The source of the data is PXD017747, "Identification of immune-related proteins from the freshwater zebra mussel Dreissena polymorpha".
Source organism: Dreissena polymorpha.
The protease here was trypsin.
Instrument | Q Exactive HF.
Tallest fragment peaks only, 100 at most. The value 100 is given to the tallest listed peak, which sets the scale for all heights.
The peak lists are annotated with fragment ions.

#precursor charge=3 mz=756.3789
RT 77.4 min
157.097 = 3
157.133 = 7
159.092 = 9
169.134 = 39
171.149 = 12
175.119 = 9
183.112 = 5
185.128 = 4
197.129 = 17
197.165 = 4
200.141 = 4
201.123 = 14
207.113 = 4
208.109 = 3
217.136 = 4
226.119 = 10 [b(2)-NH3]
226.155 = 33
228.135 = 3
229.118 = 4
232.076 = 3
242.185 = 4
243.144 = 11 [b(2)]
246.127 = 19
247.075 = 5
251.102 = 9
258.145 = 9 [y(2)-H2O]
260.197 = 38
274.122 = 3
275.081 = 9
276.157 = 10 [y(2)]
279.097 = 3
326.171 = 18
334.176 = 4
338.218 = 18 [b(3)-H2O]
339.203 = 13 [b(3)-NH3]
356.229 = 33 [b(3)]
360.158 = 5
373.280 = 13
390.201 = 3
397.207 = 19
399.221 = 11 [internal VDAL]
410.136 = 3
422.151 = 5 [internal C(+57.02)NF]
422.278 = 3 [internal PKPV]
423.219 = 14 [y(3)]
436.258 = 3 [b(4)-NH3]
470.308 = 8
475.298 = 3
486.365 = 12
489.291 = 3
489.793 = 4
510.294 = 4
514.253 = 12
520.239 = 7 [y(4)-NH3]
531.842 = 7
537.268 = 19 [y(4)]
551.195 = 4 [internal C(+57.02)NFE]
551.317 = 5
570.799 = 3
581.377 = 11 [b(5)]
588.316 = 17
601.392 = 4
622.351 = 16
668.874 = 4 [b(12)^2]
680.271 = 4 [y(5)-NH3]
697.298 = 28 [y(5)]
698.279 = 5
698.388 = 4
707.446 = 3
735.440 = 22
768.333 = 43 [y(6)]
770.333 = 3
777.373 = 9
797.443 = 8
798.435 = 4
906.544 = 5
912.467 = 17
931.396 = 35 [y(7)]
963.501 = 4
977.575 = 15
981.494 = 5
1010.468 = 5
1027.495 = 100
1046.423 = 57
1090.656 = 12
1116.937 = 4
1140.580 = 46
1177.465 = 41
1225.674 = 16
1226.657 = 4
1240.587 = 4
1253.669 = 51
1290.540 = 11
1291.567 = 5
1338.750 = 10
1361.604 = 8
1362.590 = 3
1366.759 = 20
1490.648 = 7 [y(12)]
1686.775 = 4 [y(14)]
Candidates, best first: {"KNLPKPVDALMEYAC(+57.02)NFEK": 0.99}
Mods: carbamidomethylation on C15
Calculated mass: 2266.1126 Da
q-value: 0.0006
Source protein: Alpha-macroglobulin receptor-binding domain-containing protein (DPMN_092859, A0A9D4L2A4)
Neutral mass: 2266.115 Da